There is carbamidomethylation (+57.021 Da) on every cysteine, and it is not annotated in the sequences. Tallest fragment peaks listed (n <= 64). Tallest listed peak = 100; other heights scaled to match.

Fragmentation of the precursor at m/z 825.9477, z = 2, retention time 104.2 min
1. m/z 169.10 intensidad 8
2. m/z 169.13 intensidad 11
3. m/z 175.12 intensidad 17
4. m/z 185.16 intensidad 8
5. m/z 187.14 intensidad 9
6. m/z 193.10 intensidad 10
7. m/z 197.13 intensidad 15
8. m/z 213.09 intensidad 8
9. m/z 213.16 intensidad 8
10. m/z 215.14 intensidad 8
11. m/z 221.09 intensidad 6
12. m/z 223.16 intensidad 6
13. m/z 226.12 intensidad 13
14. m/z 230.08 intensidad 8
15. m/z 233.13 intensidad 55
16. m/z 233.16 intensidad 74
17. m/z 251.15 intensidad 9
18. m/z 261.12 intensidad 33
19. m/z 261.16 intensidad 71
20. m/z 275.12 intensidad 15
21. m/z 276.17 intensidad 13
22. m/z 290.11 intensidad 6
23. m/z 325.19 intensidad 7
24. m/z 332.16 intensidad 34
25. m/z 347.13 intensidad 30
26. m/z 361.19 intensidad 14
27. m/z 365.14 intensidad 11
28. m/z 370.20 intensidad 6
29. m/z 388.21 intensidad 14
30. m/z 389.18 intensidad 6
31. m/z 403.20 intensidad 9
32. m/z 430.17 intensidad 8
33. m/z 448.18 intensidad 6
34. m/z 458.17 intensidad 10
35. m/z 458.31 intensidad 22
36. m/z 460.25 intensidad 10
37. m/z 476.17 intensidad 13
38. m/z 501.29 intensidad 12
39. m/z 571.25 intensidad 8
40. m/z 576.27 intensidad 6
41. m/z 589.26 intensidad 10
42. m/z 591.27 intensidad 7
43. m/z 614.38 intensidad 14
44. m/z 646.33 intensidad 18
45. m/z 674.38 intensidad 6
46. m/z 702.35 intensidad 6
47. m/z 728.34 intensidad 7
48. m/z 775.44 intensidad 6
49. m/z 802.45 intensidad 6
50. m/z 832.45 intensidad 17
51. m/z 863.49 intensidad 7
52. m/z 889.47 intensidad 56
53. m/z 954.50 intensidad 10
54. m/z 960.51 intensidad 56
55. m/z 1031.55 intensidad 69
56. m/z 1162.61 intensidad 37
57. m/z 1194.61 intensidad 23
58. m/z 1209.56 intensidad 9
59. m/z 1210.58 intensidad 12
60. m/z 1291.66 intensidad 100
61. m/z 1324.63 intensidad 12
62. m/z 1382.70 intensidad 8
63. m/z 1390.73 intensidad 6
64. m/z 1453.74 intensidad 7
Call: FIVPYAAGGTTDLVAR
Estimated confidence: 99%
Modifications: none
Precursor mass error: +1.9 ppm
Explained intensity: 61%
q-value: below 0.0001
Taxon: Cupriavidus metallidurans
Observed mass: 1649.881 Da
Fragment ions: y13 at 1291.66, a2 at 233.16, b2 at 261.16, y11 at 1031.55, y10 at 960.51, y9 at 889.47, PY-28 internal at 233.13, PYA internal at 332.16, PY internal at 261.12, y12 at 1194.61, y4 at 458.31, y13^2 at 646.33, y8 at 832.45, y1 at 175.12, VP internal at 197.13, VP-28 internal at 169.13, IV internal at 213.16, IV-28 internal at 185.16, y14 at 1390.73, y6 at 674.38, y7 at 775.44

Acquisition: Sample species: Cupriavidus metallidurans CH34. Sample details: medium: Tris-buffered mineral salt medium with sodium gluconate. The proteins underwent trypsin digestion. Run on Orbitrap Exploris 480, fragmented with HCD.